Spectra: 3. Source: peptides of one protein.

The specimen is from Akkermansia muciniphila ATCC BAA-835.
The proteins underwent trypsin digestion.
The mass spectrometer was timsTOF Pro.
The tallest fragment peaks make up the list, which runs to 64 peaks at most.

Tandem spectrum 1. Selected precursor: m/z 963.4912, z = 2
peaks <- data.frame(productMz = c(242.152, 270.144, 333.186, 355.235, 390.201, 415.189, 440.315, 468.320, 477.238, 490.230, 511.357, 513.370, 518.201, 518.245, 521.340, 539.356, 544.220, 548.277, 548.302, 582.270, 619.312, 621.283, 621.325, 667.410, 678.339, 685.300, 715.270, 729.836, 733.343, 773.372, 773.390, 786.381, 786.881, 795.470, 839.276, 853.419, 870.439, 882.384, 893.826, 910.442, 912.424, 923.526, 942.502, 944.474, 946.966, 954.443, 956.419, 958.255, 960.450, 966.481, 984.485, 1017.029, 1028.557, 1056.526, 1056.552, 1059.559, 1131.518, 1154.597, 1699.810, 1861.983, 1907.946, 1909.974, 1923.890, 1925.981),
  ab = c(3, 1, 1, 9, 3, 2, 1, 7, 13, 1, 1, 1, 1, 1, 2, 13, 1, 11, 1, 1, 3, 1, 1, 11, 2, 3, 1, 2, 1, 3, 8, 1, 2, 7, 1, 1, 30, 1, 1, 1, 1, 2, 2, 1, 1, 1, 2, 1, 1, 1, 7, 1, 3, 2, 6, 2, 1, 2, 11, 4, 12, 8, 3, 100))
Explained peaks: y3 +SAR at 333.19, y5 +SG at 477.24, y6 +A at 548.28, y7 +A at 619.31, y9 +PG at 773.39, y10 +P at 870.44, y11 +N at 984.49, y12 +M(ox) at 1131.52, y15^2 +AQQ at 729.84, y16^2 +L at 786.38, y17 +Q at 1699.81, b3 +LIQ at 355.24, b4 +L at 468.32, b5 +A at 539.36, b6 +Q at 667.41, b7 +Q at 795.47, b8 +M(ox) at 942.50, b9 +N at 1056.55, y10-NH3 at 853.42, y11-H2O at 966.48, y13-H2O^2 at 621.28, b5-H2O at 521.34, a5 at 511.36, a9 at 1028.56, prec at 1925.98, internal QQM(ox)N at 518.20, y16^2 isotope at 786.88
Proposed sequence: LIQLAQQM(ox)NPPGAASGSAR, probability 99%

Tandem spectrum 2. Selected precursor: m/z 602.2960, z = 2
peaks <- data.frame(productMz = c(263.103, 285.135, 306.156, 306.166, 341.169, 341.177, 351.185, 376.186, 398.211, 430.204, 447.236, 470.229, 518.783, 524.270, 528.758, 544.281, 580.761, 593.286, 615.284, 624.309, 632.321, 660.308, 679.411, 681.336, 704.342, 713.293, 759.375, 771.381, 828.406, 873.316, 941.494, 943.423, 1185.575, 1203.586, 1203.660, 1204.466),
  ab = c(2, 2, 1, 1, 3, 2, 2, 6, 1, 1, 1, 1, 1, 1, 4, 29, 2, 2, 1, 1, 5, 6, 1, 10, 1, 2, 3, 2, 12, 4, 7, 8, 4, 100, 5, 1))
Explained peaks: y4 at 447.24, y5 +P at 544.28, y6 +H at 681.34, y6^2 at 341.18, y7 +F at 828.41, y8 +L at 941.49, y9^2 +D at 528.76, b2 +FD at 263.10, b3 +L at 376.19, b5 +FH at 660.31, y4-NH3 at 430.20, a5 at 632.32, prec-H2O^2 at 593.29, prec at 1203.59
Proposed sequence: FDLFHPNASR, probability 99%

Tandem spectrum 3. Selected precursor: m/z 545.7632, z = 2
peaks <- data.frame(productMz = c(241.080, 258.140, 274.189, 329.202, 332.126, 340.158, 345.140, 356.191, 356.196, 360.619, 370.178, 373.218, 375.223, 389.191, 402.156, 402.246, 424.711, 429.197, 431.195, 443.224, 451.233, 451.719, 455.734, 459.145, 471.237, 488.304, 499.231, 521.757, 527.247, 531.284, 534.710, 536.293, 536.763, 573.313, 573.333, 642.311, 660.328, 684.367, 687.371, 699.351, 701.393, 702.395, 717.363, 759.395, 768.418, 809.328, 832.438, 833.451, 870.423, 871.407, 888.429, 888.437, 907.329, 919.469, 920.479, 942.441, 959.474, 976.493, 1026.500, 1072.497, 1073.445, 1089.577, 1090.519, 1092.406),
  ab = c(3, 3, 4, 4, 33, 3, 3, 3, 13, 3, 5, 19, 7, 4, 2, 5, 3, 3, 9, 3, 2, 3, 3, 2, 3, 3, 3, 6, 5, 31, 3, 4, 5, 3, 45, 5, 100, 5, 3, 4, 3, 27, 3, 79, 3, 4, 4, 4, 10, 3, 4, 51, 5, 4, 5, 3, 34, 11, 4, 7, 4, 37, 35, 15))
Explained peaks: y2 +VR at 274.19, y3 +Q at 402.25, y4 +E at 531.28, y5 +E at 660.33, y6 +V at 759.40, y7 +E at 888.44, y8 +A at 959.47, b3 +MAE at 332.13, b4 +V at 431.20, y7-H2O at 870.42, y7-NH3 at 871.41, y8-NH3 at 942.44, y8-H2O^2 at 471.24, prec at 1090.52, internal AEVE at 429.20
Proposed sequence: MAEVEEQVR, probability 99%

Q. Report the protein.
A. GTPase Der (der, B2UMV5).

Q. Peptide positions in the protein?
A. FDLFHPNASR (310-319), MAEVEEQVR (323-331), LIQLAQQMNPPGAASGSAR (379-397).

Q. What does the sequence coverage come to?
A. They cover 38 of 464 residues (8%).